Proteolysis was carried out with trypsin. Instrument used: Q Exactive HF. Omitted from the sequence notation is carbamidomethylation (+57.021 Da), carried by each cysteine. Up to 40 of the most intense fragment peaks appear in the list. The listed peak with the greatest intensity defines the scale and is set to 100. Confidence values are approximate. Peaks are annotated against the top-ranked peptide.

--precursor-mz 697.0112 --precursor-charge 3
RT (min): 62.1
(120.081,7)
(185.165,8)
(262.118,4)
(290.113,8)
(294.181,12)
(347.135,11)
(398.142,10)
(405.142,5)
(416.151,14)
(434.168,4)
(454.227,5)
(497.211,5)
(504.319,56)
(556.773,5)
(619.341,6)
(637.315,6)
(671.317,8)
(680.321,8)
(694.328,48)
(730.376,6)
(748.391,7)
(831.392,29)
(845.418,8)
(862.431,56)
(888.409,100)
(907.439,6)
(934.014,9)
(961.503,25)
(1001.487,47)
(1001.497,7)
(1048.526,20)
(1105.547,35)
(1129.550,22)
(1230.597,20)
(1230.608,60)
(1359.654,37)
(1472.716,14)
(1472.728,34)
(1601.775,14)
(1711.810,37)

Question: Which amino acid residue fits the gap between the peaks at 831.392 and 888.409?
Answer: A gap of 57.017 fits glycine (G), residue mass 57.021.

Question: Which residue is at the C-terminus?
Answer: It is arginine (R).

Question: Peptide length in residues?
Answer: 17 residues long.

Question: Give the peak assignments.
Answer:
mz,ion
888.409,y_7
694.328,y_5
1711.810,y_14-H2O
1359.654,y_11
1472.728,y_12
831.392,y_6
1129.550,y_9
1230.597,y_10
1601.775,y_13
185.165,a_2
680.321,y_11^2
671.317,y_11-H2O^2
120.081,Imm-F
1001.497,y_8
637.315,y_4
730.376,b_6
556.773,y_9-NH3^2
405.142,int(M(+15.99)QE)

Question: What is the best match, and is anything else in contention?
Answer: VLM(+15.99)QELETQLGHGWFER
P(correct): 99%